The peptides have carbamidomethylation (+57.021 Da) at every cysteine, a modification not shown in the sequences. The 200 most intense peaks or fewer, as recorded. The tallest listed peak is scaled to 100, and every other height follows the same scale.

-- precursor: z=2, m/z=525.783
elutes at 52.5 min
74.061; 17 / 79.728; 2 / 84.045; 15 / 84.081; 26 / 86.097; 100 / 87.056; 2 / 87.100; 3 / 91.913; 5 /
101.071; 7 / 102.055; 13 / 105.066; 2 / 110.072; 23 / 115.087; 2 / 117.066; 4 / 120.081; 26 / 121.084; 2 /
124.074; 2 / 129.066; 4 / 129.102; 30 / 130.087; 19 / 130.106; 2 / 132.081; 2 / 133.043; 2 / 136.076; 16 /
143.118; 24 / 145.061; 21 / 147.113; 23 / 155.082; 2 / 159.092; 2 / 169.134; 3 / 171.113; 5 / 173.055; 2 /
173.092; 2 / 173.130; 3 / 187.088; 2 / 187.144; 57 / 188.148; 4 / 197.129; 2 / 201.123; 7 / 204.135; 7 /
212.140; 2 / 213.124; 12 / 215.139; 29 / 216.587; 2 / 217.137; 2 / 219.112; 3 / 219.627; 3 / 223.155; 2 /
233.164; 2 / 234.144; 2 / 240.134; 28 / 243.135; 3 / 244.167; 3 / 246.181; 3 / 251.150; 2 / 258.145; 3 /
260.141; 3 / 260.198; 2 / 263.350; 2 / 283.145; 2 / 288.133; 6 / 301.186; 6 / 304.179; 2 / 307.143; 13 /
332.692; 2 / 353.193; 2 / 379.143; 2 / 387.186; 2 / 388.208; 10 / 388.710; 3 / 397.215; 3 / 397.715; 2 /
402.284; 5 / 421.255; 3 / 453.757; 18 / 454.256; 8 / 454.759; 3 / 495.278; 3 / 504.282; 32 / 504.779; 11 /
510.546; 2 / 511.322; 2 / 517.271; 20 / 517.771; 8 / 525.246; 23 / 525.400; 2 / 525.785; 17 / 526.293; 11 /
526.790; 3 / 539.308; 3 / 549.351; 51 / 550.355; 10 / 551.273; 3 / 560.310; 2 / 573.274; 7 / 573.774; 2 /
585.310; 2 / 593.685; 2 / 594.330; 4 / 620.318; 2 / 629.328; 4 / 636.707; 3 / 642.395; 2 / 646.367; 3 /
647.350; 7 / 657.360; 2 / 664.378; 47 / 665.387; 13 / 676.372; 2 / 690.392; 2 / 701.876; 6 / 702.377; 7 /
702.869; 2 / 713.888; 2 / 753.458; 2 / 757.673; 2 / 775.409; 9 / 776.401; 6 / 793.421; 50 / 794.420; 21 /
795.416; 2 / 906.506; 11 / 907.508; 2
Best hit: [+43.0058]-TLEDFRVK
Estimated probability: 0.99
Modifications: carbamylation on the N-terminus
Formula: C46H75N13O15
Calculated monoisotopic mass: 1049.5506 Da
From protein: Endoplasmic reticulum-Golgi intermediate compartment protein 3 (ERGIC3, Q9Y282)
Residues whose order the peaks leave open: none
Identified fragments: Imm-T 74.061 | Imm-E-H2O 84.045 | Imm-K-NH3 84.081 | Imm-L/I 86.097 | Imm-L/I M+1 87.100 | Imm-E 102.055 | a1+ 117.066 | Imm-F 120.081 | Imm-F M+1 121.084 | y1-H2O+ 129.102 | y1-NH3+ 130.087 | y1-H2O+ M+1 130.106 | b1+ 145.061 | y1+ 147.113 | int. LE-CO 215.139 | b2-H2O+ 240.134 | int. LE 243.135 | y2+ 246.181 | b2+ 258.145 | int. FR 304.179 | y5++ 332.692 | b3+ 387.186 | y6-H2O++ 388.208 | y6-H2O++ M+1 388.710 | y6++ 397.215 | y6++ M+1 397.715 | y3+ 402.284 | y7++ 453.757 | y7++ M+1 454.256 | y7++ M+2 454.759 | precursor-NH3++ 517.271 | precursor-NH3++ M+1 517.771 | precursor++ 525.785 | y4+ 549.351 | y4+ M+1 550.355 | y5-H2O+ 646.367 | y5-NH3+ 647.350 | y5+ 664.378 | y5+ M+1 665.387 | y6-H2O+ 775.409 | y6-NH3+ 776.401 | y6+ 793.421 | y6+ M+1 794.420 | y6+ M+2 795.416 | y7+ 906.506 | y7+ M+1 907.508

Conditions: Species of origin: Homo sapiens. Sample details: strain: U2OS; treatment: untreated; time: 0 h; extract: His10-SUMO-2 conjugate purification (denaturing). Digested with trypsin. Fragmented by HCD.